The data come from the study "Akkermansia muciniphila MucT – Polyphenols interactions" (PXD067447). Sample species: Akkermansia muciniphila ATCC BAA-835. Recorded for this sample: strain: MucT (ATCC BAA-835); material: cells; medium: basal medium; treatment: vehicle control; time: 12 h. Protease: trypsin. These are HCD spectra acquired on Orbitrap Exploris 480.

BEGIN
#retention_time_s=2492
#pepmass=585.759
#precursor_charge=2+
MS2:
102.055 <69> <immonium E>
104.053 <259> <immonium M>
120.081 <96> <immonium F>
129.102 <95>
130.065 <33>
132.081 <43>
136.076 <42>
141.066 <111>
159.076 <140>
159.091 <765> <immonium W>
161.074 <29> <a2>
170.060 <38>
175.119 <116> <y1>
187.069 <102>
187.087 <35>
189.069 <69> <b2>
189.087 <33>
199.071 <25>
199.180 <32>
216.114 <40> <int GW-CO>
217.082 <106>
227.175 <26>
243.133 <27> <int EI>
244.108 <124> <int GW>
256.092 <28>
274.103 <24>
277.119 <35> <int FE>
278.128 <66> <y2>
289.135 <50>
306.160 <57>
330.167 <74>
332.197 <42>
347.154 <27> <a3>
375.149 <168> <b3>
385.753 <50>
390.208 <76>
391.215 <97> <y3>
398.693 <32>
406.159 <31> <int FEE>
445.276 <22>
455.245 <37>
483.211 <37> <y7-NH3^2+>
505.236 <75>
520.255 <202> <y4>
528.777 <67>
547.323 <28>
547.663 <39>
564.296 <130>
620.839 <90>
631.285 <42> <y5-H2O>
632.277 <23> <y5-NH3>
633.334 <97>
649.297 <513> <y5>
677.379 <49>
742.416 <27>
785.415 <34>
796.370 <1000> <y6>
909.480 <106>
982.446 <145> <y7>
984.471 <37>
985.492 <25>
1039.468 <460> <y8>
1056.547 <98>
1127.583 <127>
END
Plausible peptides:
* MGWFEEICR | near certain, 99%
PTMs: none | Cleavages seen: 8 of 8 | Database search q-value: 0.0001 | Source protein: 3'-5' exonuclease (Amuc_0573, B2UPD3) | Taxon: Akkermansia muciniphila | Measured neutral mass: 1169.503 Da | Order taken from the database: none